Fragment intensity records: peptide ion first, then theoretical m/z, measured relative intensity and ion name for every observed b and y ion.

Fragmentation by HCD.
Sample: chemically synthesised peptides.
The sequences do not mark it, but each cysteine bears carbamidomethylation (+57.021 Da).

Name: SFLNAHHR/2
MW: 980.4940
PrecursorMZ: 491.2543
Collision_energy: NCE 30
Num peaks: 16
175.119 84 y1
235.108 66 b2
260.641 3 y4++
312.178 38 y2
317.662 23 y5++
348.192 9 b3
374.204 56 y6++
404.198 3 b7++
447.738 19 y7++
449.237 39 y3
462.235 3 b4
520.274 43 y4
533.272 4 b5
634.317 100 y5
747.401 84 y6
807.390 9 b7

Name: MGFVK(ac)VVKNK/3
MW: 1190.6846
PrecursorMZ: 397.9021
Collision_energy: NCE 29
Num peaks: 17
147.113 19 y1
189.069 16 b2
244.663 3 y4++
261.156 54 y2
294.197 1 y5++
336.138 9 b3
379.250 35 y6++
389.251 43 y3
428.784 61 y7++
435.206 5 b4
488.319 52 y4
502.319 26 y8++
530.829 100 y9++
587.388 67 y5
605.312 1 b5
757.493 80 y6
856.561 33 y7

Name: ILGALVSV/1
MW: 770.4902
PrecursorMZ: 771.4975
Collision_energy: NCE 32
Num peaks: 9
205.118 11 y2
227.175 12 b2
284.197 28 b3
304.187 4 y3
355.234 100 b4
417.271 3 y4
468.318 34 b5
567.386 10 b6
654.419 2 b7

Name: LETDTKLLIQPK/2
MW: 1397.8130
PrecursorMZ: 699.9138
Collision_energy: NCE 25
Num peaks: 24
147.113 8 y1
243.134 25 b2
244.166 83 y2
344.182 3 b3
372.224 20 y3
420.289 2 y7++
459.209 8 b4
470.813 7 y8++
485.308 11 y4
528.327 6 y9++
560.256 8 b5
578.850 100 y10++
598.392 17 y5
643.372 22 y11++
688.351 11 b6
711.476 27 y6
801.435 13 b7
839.571 6 y7
914.519 17 b8
940.619 16 y8
1027.603 22 b9
1055.646 8 y9
1155.662 40 b10
1156.694 39 y10

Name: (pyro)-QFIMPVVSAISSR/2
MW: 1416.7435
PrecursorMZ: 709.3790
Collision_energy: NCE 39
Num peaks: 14
175.119 7 y1
259.108 3 b2
262.151 2 y2
349.183 7 y3
372.192 29 b3
458.267 3 y9++
462.267 5 y4
503.232 3 b4
533.304 7 y5
620.336 35 y6
719.405 40 y7
818.473 13 y8
915.526 100 y9
1046.566 5 y10

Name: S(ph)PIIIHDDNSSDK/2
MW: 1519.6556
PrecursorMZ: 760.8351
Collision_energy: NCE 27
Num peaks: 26
147.113 11 y1
262.140 8 y2
265.058 2 b2
349.172 5 y3
378.142 53 b3
436.204 4 y4
459.183 9 y8++
491.227 16 b4
515.725 9 y9++
550.247 17 y5
572.267 36 y10++
604.311 2 b5
628.810 27 y11++
665.274 14 y6
677.336 100 y12++
741.370 3 b6
780.301 29 y7
856.396 1 b7
917.360 87 y8
971.423 2 b8
1030.444 92 y9
1143.528 93 y10
1172.498 1 b10
1256.612 5 y11
1259.530 2 b11
1374.557 3 b12

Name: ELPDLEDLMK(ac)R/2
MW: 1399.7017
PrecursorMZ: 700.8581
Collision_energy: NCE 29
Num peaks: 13
175.119 3 y1
243.134 4 b2
345.224 3 y2
455.214 5 b4
476.265 7 y3
579.795 100 y9++
589.349 7 y4
636.337 2 y10++
704.376 14 y5
833.419 17 y6
946.503 12 y7
1061.530 10 y8
1158.582 22 y9

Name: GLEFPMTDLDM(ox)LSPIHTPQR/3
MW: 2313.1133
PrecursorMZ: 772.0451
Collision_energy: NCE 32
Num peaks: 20
171.113 100 b2
175.119 14 y1
300.155 75 b3
400.230 43 y3
424.741 6 y7++
447.224 4 b4
468.257 4 y8++
501.278 27 y4
598.316 5 y10++
638.337 26 y5
712.372 4 y12++
769.885 5 y13++
820.409 26 y14++
848.474 52 y7
885.929 17 y15++
934.456 98 y16++
1007.990 15 y17++
1048.590 12 y9
1195.625 5 y10
1310.652 5 y11

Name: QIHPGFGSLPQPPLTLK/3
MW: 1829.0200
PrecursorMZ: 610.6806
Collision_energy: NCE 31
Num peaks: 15
147.113 2 y1
334.721 7 y6++
361.245 2 y3
379.209 15 b3
412.706 2 b8++
447.276 26 y8++
469.248 1 b9++
571.381 8 y5
668.434 100 y6
680.352 2 b6
737.373 3 b7
824.405 16 b8
893.545 26 y8
937.489 20 b9
1162.600 2 b11

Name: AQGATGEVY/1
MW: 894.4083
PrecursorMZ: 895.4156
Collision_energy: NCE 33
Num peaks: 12
182.081 11 y1
200.103 56 b2
257.124 100 b3
281.150 23 y2
328.162 26 b4
410.192 2 y3
429.209 11 b5
486.231 12 b6
568.261 11 y5
615.273 28 b7
696.320 13 y7
714.342 6 b8

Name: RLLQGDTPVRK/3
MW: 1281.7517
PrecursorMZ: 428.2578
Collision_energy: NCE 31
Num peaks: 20
147.113 19 y1
250.171 45 y4++
256.171 10 b4++
270.192 16 b2
284.682 2 b5++
300.695 23 y5++
303.214 5 y2
358.208 1 y6++
383.277 53 b3
386.719 1 y7++
392.719 4 b7++
402.282 15 y3
499.335 100 y4
511.335 20 b4
568.357 15 b5
600.383 23 y5
683.383 57 b6
715.410 7 y6
772.431 14 y7
784.431 7 b7